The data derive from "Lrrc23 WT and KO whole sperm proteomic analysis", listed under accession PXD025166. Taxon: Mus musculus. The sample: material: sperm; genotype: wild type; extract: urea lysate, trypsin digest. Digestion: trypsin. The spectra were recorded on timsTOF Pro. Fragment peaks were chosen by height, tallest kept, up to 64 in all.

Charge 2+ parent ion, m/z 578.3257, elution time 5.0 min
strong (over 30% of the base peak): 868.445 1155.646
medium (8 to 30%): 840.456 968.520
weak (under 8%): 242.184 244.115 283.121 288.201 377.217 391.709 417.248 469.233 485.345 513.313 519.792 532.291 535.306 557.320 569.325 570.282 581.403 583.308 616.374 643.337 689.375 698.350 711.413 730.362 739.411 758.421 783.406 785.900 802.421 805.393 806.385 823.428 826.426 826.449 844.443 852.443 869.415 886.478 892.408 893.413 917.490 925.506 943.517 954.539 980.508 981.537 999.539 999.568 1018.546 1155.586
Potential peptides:
- (cam)-IVSRPEELR - about even
Neutral mass: 1154.637 Da
Assigned peaks: a2+ (242.18), y2+ (288.20), y6-NH3++ (391.71), y3+ (417.25), b4+ (513.31), p-H2O++ (569.33), y5+ (643.34), a6+ (711.41), b6+ (739.41), a7+ (840.46), b7+ (868.45), y7+ (886.48), y8-NH3+ (968.52), b8+ (981.54), p+ (1155.65)